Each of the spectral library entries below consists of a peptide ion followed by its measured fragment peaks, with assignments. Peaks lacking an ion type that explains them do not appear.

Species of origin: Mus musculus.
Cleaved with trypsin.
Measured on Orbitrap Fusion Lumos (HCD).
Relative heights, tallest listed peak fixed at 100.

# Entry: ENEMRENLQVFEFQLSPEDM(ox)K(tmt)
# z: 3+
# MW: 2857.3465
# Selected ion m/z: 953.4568
mass/charge   abundance  assignment
    120.081          53       Imm-F
    199.108           9 PE-CO internal
    219.149           7 VF-CO internal
    226.082           8      b2-H2O
    227.102           9 PE internal
    230.170          23  intact tag
    242.150           8 LQ internal
    247.144           8 VF internal
    249.123          15 FE-CO internal
    259.108           5 FE-H2O internal
    276.134          20 FQ internal
    277.118          32 FE internal
    376.276          35          y1
    400.722           9  y5-CH4SO++
    432.721          18        y5++
    459.313          40    y2-CH4SO
    499.722           8    b8-H2O++
    523.311          17          y2
    572.756          11        b9++
    574.340          23    y3-CH4SO
    622.292           8       b10++
    638.339          20          y3
    703.383          12    y4-CH4SO
    767.380           9          y4
    800.436         100    y5-CH4SO
    864.434          63          y5
    885.352          14      b7-H2O
    887.467          66    y6-CH4SO
    903.363          15          b7
    951.466          38          y6
    988.453          15          a8
    998.440           7      b8-H2O
   1000.551          24    y7-CH4SO
   1016.447          26          b8
   1064.549          10          y7
   1116.511          14          a9
   1126.494          10      b9-H2O
   1127.487          13      b9-NH3
   1144.505          56          b9
   1215.578          43         a10
   1225.563           8     b10-H2O
   1243.574          39         b10
   1362.647          12         a11
   1363.651          12     a11 13C
   1390.642          11         b11
   1391.646          11     b11 13C
   1491.689          16         a12
   1492.692          19     a12 13C
   1519.685          25         b12
   1520.687          30     b12 13C
//
Reliability: secure, 99%

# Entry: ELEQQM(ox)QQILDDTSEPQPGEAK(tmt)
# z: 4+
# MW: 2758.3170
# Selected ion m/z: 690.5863
mass/charge   abundance  assignment
    155.082           7 PG internal
    198.124           7 PQ-CO internal
    199.071           3 DT-H2O internal
    215.139          11          a2
    217.082           6 DT internal
    225.123           9      b2-H2O
    226.119          28 PQ internal
    229.118           3 LD internal
    230.170          10  intact tag
    231.061           4 DD internal
    240.098          10 EQ-H2O internal
    243.134           3          b2
    257.124           5 QQ internal
    258.108           5 EQ internal
    276.101           6 QM(ox) internal
    284.124           5 PGE internal
    314.098           4 DDT-H2O internal
    332.109           3 DDT internal
    344.145           4 LDD internal
    354.166           7      b3-H2O
    365.719          20        y5++
    376.276          23          y1
    404.160          10 QQM(ox) internal
    447.313          32          y2
    469.761           3    y7-NH3++
    482.225           4      b4-H2O
    532.219           5 QQM(ox)Q internal
    576.355          13          y3
    610.283           5      b5-H2O
    628.292           3          b5
    633.377          37          y4
    730.429         100          y5
    757.321           5      b6-H2O
    775.330           4          b6
    841.461           7      y6-NH3
    885.379           3      b7-H2O
    903.392           4          b7
    955.540          13          y7
   1031.445           5          b8
   1032.448           6      b8 13C
//
Reliability: secure, 99%

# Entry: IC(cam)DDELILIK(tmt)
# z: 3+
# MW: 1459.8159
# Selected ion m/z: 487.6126
mass/charge   abundance  assignment
    133.043           5  Imm-C(cam)
    199.181          13 LI-CO internal
    203.066           1 DD-CO internal
    227.175           3 LI internal
    230.170          15  intact tag
    231.061           5 DD internal
    243.134           4 EL internal
    245.077           8 DE internal
    246.127           2          a2
    274.122          10          b2
    276.065          11 C(cam)D internal
    342.093           2 DDE-H2O internal
    356.218           1 ELI internal
    358.161           9 DEL internal
    359.249           2      y1-NH3
    360.104          12 DDE internal
    376.276         100          y1
    389.149           5          b3
    391.092          24 C(cam)DD internal
    471.245           2 DELI internal
    473.188          10 DDEL internal
    489.360          78          y2
    504.176           8          b4
    520.134          25 C(cam)DDE internal
    602.444          41          y3
    605.224           9          a5
    615.208           5      b5-H2O
    633.218          19          b5
    715.528           3          y4
    718.307           4          a6
    728.291           2      b6-H2O
    746.302           4          b6
//
Reliability: secure, 99%

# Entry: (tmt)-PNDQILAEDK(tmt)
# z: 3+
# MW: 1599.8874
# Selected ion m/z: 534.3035
mass/charge   abundance  assignment
    157.133           3 LA-CO internal
    173.092           3 AE-CO internal
    185.128           2 LA internal
    201.087           2 AE internal
    230.170          15  intact tag
    244.093           1 DQ internal
    376.276          28          y1
    441.266           8          b2
    491.303          27          y2
    539.266           1      b3-NH3
    556.293          46          b3
    602.335           5      y3-H2O
    620.345          30          y3
    656.356           9          a4
    667.325           2      b4-NH3
    673.371           2      y4-H2O
    684.351         100          b4
    691.382          42          y4
    769.440          16          a5
    780.408           2      b5-NH3
    797.435          47          b5
    804.466          14          y5
    882.525           1          a6
    910.519           6          b6
    981.557           1          b7
//
Reliability: secure, 99%